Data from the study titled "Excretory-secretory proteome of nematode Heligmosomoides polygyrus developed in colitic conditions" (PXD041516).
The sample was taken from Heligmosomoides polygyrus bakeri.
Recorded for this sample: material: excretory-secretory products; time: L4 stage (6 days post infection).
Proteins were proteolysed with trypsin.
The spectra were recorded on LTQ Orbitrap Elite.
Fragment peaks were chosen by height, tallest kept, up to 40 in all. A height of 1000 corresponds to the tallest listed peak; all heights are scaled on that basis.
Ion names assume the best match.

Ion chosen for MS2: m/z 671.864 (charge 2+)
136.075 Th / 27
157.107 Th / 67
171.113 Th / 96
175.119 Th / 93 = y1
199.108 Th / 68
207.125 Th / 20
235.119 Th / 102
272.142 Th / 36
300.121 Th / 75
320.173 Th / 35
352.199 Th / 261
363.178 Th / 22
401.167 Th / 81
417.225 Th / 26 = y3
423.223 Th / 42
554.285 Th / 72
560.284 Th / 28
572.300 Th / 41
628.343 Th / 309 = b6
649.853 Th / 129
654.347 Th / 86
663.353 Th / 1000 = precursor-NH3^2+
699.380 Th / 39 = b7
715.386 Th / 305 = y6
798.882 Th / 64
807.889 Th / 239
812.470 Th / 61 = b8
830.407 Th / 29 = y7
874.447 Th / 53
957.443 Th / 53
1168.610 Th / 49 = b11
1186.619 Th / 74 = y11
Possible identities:
- RTAALDAINQNR (prob. 0.99)
Molecular formula: C54H95N21O19
Explained intensity: 54%
Backbone bonds with an ion: 7 of 11
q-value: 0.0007
Taxon: Heligmosomoides polygyrus
Neutral mass: 1341.713 Da
Peptide ends: one end was not made by the enzyme
Order taken from the database: T2-L5, Q10-N11